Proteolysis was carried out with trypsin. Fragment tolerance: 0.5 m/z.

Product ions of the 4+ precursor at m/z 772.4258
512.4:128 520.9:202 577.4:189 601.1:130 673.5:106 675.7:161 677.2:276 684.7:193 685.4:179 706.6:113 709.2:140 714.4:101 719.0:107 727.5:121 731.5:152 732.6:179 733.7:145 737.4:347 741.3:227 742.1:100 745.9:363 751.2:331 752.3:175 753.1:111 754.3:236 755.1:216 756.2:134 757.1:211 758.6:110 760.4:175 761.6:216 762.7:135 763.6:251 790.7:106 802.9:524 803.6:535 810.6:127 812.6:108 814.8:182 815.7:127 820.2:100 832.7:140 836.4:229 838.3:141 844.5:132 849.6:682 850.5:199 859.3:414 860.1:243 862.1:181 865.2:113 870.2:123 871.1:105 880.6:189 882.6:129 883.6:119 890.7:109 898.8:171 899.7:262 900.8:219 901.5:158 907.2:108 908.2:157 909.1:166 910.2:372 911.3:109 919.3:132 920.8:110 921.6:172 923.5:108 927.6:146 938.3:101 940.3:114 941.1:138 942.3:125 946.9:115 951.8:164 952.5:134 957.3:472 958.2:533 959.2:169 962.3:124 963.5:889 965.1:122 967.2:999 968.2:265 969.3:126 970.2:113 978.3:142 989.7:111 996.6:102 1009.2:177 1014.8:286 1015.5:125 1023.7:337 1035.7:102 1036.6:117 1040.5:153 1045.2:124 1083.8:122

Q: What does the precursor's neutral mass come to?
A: By the relation M = (m/z − 1.00728) × 4, M is 3085.674 Da.

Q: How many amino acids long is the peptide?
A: Length: 27 residues.

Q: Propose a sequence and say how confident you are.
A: VVDQNKENILDTITSYLEKPLGDILQK, 0.90

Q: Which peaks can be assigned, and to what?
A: 673.5 [y6]; 802.9 [y14^2]; 859.3 [y15^2]; 910.2 [y16^2]; 927.6 [b8]; 1040.5 [b9]

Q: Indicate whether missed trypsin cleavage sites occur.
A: The number of missed sites is 1: after K6.

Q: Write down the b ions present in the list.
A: b8 and b9.

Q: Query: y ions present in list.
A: y6, y14, y15 and y16.

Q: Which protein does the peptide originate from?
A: Uncharacterized protein (A0A8W8NR62), residues 597 to 623 (shared; other genes: 1).